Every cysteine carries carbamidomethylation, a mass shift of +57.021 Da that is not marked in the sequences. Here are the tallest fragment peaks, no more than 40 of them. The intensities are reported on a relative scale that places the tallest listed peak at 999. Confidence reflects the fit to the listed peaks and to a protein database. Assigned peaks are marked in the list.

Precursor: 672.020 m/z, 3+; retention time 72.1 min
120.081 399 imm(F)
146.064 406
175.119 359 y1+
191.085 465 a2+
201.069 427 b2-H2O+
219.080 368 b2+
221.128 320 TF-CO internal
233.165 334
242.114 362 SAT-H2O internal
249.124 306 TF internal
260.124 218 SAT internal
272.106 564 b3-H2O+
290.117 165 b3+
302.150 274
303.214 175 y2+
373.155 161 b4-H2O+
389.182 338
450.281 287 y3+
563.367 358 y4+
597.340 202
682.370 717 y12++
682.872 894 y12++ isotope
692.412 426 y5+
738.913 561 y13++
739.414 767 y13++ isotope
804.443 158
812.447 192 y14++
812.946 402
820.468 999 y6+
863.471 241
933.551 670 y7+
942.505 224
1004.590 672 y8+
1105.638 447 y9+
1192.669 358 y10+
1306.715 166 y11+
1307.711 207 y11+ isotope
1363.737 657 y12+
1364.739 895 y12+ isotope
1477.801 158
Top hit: MSATFIGNSTAIQELFKR
Probability: 85%
Runners-up: n/a
Modifications: none
Residues whose order the peaks leave open: M1-S2

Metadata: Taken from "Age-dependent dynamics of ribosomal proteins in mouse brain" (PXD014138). Taxonomy: Mus musculus. Experimental condition: strain: CD-1 IGS. Proteins were digested with trypsin. Acquired on Orbitrap Fusion.